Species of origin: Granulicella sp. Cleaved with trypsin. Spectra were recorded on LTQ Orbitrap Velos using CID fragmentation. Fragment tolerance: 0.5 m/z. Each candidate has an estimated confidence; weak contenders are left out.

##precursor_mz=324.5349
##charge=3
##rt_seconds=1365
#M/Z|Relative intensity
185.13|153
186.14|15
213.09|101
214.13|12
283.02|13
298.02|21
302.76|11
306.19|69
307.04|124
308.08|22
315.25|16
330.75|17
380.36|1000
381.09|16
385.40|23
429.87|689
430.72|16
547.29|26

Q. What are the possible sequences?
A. IVVIEKDR (98%)

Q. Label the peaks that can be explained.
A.
380.36: y6^2
429.87: y7^2
185.13: a2
213.09: b2 or b4^2
547.29: y4